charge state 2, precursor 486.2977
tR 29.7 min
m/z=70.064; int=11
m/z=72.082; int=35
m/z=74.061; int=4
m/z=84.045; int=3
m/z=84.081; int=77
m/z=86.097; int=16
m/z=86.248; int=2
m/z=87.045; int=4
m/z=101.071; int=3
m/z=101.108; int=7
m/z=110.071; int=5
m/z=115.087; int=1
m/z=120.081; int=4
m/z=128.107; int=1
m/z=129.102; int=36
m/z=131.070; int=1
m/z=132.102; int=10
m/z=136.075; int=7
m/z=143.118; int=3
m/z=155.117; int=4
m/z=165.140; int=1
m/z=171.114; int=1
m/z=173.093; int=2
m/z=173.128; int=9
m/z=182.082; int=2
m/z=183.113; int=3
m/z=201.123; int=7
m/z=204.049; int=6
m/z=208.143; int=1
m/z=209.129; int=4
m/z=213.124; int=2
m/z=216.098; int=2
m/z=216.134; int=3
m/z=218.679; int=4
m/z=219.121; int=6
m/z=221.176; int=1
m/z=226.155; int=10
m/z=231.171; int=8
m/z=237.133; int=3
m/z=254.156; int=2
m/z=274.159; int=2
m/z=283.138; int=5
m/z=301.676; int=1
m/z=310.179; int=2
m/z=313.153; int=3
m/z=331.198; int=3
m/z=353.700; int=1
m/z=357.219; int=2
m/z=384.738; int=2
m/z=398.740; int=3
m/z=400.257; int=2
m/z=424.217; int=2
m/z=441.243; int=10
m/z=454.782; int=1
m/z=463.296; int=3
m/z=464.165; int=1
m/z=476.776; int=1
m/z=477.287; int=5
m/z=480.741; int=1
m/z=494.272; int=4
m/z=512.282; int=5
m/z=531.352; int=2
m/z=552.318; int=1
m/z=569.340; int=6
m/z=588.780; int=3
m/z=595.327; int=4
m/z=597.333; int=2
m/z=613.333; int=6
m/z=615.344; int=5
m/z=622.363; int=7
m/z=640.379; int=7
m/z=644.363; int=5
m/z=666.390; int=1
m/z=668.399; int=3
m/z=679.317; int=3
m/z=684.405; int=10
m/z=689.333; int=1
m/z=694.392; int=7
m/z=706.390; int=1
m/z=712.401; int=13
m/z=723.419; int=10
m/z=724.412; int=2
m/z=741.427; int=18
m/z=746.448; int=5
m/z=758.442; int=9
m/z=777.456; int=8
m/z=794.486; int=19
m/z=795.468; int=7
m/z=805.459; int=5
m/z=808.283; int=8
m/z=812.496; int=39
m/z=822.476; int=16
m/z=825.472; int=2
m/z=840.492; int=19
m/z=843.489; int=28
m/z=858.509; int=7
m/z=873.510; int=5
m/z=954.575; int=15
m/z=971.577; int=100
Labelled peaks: 132.102 y1 | 231.171 y2 | 531.352 y5 | 746.448 y7 | 843.489 y8 | 226.155 b2 | 441.243 b4 | 569.340 b5 | 640.379 b6 | 741.427 b7 | 840.492 b8 | 825.472 y8-18 | 208.143 b2-18 | 209.129 b2-17 | 424.217 b4-17 | 552.318 b5-17 | 622.363 b6-18 | 723.419 b7-18 | 822.476 b8-18 | 101.108 a1 | 812.496 a8 | 477.287 precursor-18^2 | 313.153 int. PSQ | 400.257 int. KATV | 512.282 int. PSQKA | 613.333 int. PSQKAT | 70.064 imm P | 72.082 imm V | 74.061 imm T | 84.045 imm Q-17 | 84.081 imm K-17 | 86.097 imm L/I | 101.071 imm Q
Suggested sequence: KPSQKATVL (0.99)
Chemical formula: C43H78N12O13
Theoretical neutral mass: 970.5811 Da
Protein match: FERM domain-containing protein 4B (FRMD4B, Q9Y2L6)

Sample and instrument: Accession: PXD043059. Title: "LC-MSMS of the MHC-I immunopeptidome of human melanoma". Sample origin: Homo sapiens. Recorded for this sample: extract: MHC class I immunoprecipitated peptides. No protease was used to prepare these peptides. These spectra were measured on orbitrap.